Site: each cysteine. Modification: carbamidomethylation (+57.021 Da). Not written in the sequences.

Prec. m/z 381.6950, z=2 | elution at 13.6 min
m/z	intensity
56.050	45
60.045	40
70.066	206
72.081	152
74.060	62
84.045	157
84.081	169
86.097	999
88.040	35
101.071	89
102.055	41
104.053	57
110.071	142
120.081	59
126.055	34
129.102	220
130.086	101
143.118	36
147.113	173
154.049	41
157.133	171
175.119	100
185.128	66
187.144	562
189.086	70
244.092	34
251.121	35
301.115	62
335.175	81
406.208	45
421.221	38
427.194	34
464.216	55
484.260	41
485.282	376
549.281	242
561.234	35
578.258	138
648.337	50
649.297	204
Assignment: LANEGMK [99%]
Mods: none | Formula: C31H55N9O11S | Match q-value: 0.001
Labelled peaks: {"immonium E-H2O": 84.05, "immonium K-NH3": 84.08, "immonium L/I": 86.10, "immonium E": 102.06, "immonium M": 104.05, "y1-H2O": 129.10, "y1-NH3": 130.09, "y1": 147.11, "a2": 157.13, "b2": 185.13, "internal NEG": 301.12, "y3": 335.18, "y4": 464.22, "y5-NH3": 561.23, "y5": 578.26, "y6": 649.30}

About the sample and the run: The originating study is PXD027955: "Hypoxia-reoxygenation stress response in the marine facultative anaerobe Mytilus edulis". The origin of the sample is Mytilus edulis. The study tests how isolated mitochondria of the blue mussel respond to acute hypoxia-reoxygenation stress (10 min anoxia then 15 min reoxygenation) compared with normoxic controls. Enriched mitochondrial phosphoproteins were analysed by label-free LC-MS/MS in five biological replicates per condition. Digestive gland mitochondria; Pro-Q Diamond phosphoprotein enrichment; short SDS-PAGE, in-gel reduction, alkylation, trypsin digestion, StageTip cleanup; nano-LC reversed phase ESI-MS/MS on Q Exactive Plus, label-free. The protein sample was treated with trypsin for digestion.